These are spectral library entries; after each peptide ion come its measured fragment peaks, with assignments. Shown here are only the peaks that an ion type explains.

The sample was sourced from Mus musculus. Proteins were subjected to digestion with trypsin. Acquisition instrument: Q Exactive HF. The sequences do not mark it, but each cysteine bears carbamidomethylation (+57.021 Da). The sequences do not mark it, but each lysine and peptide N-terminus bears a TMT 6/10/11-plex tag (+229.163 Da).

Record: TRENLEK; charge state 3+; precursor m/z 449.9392
<pre>
1) 230.171 100 whole tag
2) 376.276 98 y1
3) 505.319 60 y2
4) 713.380 46 b4-NH3
5) 470.292 37 b2-NH3
6) 599.336 32 b3-NH3
7) 102.056 22 imm(E)
8) 487.308 20 y2-H2O
9) 486.769 17 b6^2
10) 244.163 16 b2^2
11) 331.218 15 b1
12) 618.403 13 y3
13) 732.446 10 y4
14) 365.708 10 b4^2
15) 357.193 10 b4-NH3^2
16) 308.685 5 b3^2
17) 826.463 5 b5-NH3
18) 861.492 5 y5
19) 616.362 5 b3
20) 955.505 5 b6-NH3
</pre>
Match probability: 0.99

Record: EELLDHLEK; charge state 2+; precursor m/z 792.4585
<pre>
1) 230.171 100 whole tag
2) 110.072 56 imm(H)
3) 376.276 41 y1
4) 829.452 39 b5
5) 488.256 26 b2
6) 755.463 20 y4
7) 601.341 18 b3
8) 505.319 15 y2
9) 618.404 13 y3
10) 359.212 11 b1
11) 966.511 10 b6
12) 714.426 8 b4
13) 331.218 7 a1
14) 460.260 7 a2
15) 870.491 6 y5
16) 573.345 5 a3
17) 938.517 4 a6
18) 253.093 4 DH internal
19) 251.151 3 HL internal
20) 983.574 3 y6
21) 366.177 3 LDH internal
</pre>
Match probability: 0.99

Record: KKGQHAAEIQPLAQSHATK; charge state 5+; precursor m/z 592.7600
<pre>
1) 230.171 100 whole tag
2) 110.072 58 imm(H)
3) 548.361 56 y3
4) 513.320 50 b8^3
5) 376.276 39 y1
6) 769.976 35 b8^2 iso1
7) 477.325 30 y2
8) 769.476 26 b8^2
9) 446.626 25 b6^3
10) 470.306 24 b7^3
11) 101.072 23 imm(Q)
12) 422.948 21 b5^3
13) 685.422 13 y4
14) 551.015 11 b9^3
15) 282.181 10 PLA internal
16) 772.447 9 y5
17) 704.957 8 b7^2
18) 343.215 8 y4^2
19) 826.022 8 b9^2
20) 459.315 8 y2-H2O
</pre>
Match probability: 0.99

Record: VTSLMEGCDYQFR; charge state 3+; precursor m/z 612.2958
<pre>
1) 517.319 100 b3
2) 630.404 78 b4
3) 230.171 44 whole tag
4) 104.053 42 imm(M)
5) 602.409 34 a4
6) 499.309 34 b3-H2O
7) 175.119 29 y1
8) 430.287 29 b2
9) 329.239 26 b1
10) 728.338 23 y5
11) 136.076 23 imm(Y)
12) 102.056 22 imm(E)
13) 945.391 22 y7
14) 761.445 21 b5
15) 489.324 19 a3
16) 322.188 16 y2
17) 133.043 16 imm(C(cam))
18) 301.244 14 a1
19) 450.247 13 y3
20) 101.072 12 imm(Q)
21) 158.093 12 y1-NH3
22) 120.081 12 imm(F)
23) 305.161 11 y2-NH3
24) 333.087 10 GCD internal
25) 1074.434 9 y8
26) 276.065 9 CD internal
27) 888.369 8 y6
28) 292.130 7 YQ internal
29) 433.219 7 y3-NH3
30) 261.090 6 ME internal
31) 233.096 5 ME-CO internal
32) 218.060 5 GC internal
33) 1056.423 5 y8-H2O
</pre>
Match probability: 0.99

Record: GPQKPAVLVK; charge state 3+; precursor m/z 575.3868
<pre>
1) 230.171 100 whole tag
2) 376.276 30 y1
3) 855.587 18 y6
4) 519.331 16 b6^2
5) 475.345 13 y2
6) 287.192 12 b1
7) 588.429 12 y3
8) 435.285 10 b4^2
9) 568.865 8 b7^2
10) 512.303 8 b3
11) 268.166 7 PAV internal
12) 484.311 7 a3
13) 381.249 5 PAVL internal
14) 687.498 5 y4
15) 625.407 5 b8^2
16) 259.197 4 a1
17) 758.537 4 y5
18) 719.480 2 y9^2
</pre>
Match probability: 0.99